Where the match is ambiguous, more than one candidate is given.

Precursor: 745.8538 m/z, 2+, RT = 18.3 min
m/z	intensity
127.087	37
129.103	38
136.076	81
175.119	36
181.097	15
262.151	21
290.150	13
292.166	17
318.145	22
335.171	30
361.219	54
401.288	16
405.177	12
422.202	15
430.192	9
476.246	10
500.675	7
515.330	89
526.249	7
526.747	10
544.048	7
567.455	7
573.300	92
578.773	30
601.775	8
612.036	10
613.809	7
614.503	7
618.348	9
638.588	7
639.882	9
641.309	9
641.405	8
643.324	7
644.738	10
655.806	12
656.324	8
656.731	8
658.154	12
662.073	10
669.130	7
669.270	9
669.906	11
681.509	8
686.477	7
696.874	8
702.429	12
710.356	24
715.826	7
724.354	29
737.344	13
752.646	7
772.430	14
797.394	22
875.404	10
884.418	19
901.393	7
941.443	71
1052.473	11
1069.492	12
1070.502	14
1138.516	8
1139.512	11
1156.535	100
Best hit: YK(+43.01)SQGSSHPDVSR - high
Mods: carbamylation on K2; Matched intensity: 59%; Bonds covered: 11 of 12; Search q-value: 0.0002; Protein: protein-synthesizing GTPase (PTSG_11647, F2TXL0); Residues: 96-108; Order not fixed by the main ion series: Y1-K2
Peaks accounted for: y11 1156.535, y5 573.300, imm. Y 136.076, y9 941.443, y3 361.219, y1 175.119, b2 335.171, y11^2+ 578.773, y6 710.356, y7 797.394, b2-NH3 318.145, y2 262.151, y8 884.418, b3 422.202, y10 isotope 1070.502, precursor-NH3^2+ 737.344, y10 1069.492, b3-NH3 405.177, y12-NH3^2+ 655.806, y11-NH3 1139.512, y10-NH3 1052.473, y4 476.246, y10-NH3^2+ 526.747, y11-H2O 1138.516, y10-H2O^2+ 526.249

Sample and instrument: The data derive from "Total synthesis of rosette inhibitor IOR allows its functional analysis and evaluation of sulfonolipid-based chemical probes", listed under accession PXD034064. Protease: trypsin.